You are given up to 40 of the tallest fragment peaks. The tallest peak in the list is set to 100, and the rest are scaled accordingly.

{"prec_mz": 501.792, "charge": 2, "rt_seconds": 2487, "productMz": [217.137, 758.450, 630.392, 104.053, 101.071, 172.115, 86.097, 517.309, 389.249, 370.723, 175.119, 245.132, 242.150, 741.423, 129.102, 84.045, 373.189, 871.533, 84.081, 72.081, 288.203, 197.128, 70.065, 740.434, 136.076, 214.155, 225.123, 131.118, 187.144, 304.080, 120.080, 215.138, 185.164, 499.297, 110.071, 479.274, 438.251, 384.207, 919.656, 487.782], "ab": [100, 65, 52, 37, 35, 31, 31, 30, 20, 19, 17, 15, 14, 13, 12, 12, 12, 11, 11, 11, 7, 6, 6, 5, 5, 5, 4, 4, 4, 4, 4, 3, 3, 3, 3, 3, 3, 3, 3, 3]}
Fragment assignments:
* 84.05 = immonium Q-NH3
* 86.10 = immonium L/I
* 101.07 = immonium Q
* 104.05 = immonium M
* 175.12 = y1
* 187.14 = int. TI-CO
* 197.13 = int. TI-H2O
* 214.16 = int. LQ-CO
* 215.14 = int. TI
* 217.14 = a2
* 242.15 = int. LQ
* 245.13 = b2
* 288.20 = y2
* 370.72 = y6-H2O++
* 373.19 = b3
* 389.25 = y3
* 499.30 = y4-H2O
* 517.31 = y4
* 630.39 = y5
* 740.43 = y6-H2O
* 741.42 = y6-NH3
* 758.45 = y6
* 871.53 = y7
Candidates, best first:
1. MLQIQTIR	0.50
2. MLQLQTIR	0.50
Observed mass: 1001.569 Da

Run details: Sample species: Maribacter sp. MAR_2009_72. Experimental condition: strain: MAR_2009_72 (DSM 29384); material: cells; medium: HaHa_100V with 0.3 g/L casamino acids; treatment: galactose; dose: 2 g/L; time: harvest at OD600 0.25. Proteolysis was carried out with trypsin. Fragmentation by HCD; spectra measured on Q Exactive HF.